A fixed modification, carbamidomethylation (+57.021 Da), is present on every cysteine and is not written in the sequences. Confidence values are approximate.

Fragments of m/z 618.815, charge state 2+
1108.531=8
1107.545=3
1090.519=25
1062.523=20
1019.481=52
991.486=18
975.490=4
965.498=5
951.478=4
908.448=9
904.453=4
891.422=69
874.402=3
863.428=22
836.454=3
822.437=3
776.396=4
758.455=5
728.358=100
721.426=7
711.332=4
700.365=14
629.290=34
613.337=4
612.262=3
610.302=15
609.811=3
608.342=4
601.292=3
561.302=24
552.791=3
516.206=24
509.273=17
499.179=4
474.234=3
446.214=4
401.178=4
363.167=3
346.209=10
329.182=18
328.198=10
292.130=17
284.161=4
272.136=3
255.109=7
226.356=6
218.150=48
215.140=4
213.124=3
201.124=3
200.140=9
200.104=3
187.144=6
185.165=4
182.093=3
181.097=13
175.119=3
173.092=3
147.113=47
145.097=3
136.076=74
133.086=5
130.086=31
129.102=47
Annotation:
ion	m/z
y1	147.113
y2	218.150
y3	346.209
y4	509.273
y5	608.342
y6	721.426
y7	836.454
y8	965.498
y9(2+)	561.302
b2	272.136
b3	401.178
b4	516.206
b5	629.290
b6	728.358
b7	891.422
b7(2+)	446.214
b8	1019.481
b9	1090.519
y1-H2O	129.102
y1-NH3	130.086
y2-H2O	200.140
y2-NH3	201.124
y3-H2O	328.198
y3-NH3	329.182
y9-NH3(2+)	552.791
b2-NH3	255.109
b4-NH3	499.179
b5-NH3	612.262
b6-NH3	711.332
b7-NH3	874.402
a5	601.292
a6	700.365
a7	863.428
a8	991.486
a9	1062.523
prec-H2O(2+)	609.811
prec-NH3(2+)	610.302
internal QA	200.104
internal YQ	292.130
internal YQA	363.167
imm Y	136.076
Peptide call: DREDLVYQAK
Probability: 0.99
Competing matches: none in contention
Modifications: none; Calculated monoisotopic mass: 1235.6146 Da; Explained intensity: 88%; Cleavages seen: 9 of 9; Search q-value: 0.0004; Protein: 14-3-3 protein epsilon (YWHAE, P62258); Protein's organism: Homo sapiens; Neutral mass: 1235.615 Da; Cleavage: one end was not made by the enzyme; Stretches of unproven order: none

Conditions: The sample was taken from Homo sapiens. Pan-14-3-3 antibody immunoprecipitation from 1 mg lysate on protein A/G magnetic beads, on-bead trypsin digestion, C18 desalting; nanoLC C18 50 cm, 68 min gradient, Orbitrap Exploris 480, DDA HCD positive mode. Conditions of this sample: strain: MCF7; material: cells; extract: pan-14-3-3 immunoprecipitation. Protease used: trypsin. Run on Orbitrap Exploris 480, fragmented with HCD.